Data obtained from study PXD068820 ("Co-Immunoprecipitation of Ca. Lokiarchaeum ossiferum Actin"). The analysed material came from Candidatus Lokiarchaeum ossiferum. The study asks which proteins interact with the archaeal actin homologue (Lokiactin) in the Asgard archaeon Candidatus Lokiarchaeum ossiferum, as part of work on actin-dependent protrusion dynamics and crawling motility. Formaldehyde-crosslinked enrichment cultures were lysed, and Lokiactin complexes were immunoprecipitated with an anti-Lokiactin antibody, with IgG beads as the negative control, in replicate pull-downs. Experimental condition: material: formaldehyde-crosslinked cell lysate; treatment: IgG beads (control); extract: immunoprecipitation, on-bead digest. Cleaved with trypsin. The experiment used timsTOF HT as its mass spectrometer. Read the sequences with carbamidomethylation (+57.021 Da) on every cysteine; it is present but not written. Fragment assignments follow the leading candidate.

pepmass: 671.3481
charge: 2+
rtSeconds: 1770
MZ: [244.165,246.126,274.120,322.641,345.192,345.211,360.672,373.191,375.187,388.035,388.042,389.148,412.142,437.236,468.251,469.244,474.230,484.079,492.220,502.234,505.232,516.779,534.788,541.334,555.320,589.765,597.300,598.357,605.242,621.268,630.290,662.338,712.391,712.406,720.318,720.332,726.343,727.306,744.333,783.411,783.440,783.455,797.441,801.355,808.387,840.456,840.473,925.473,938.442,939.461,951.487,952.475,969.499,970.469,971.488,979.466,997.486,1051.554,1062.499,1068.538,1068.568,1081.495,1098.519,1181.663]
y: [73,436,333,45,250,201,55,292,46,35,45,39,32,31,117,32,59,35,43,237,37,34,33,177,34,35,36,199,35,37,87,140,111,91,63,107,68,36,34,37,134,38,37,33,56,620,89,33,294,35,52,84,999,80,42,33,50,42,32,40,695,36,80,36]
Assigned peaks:
y10	969.499
y11	1068.568
y9	840.456
a2	246.126
b2	274.120
b3	373.191
a3	345.192
b4	502.234
y3	345.211
y6	598.357
y5	541.334
precursor-H2O²⁺	662.338
y8	783.440
y7	712.406
b6	630.290
y10-NH3	952.475
b11	1098.519
y2	244.165
y10-H2O	951.487
b10	997.486
y11-NH3	1051.554
b11-NH3	1081.495
y12	1181.663
b7-NH3	727.306
b7	744.333
y11²⁺	534.788
b8	801.355
b10-H2O	979.466
Likeliest peptide: CLVEGANGPVTPK
ID confidence: high, 99%
Modifications: only the fixed ones
Theoretical neutral mass: 1340.6758 Da
Share of listed intensity explained: 73%
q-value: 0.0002
Protein: Glutamate dehydrogenase (NEF87_004432, A0ABY6HZ48)
Position in protein: 313-325
Precursor neutral mass: 1340.682 Da
Residues the ladder does not order: P9-V10, P12-K13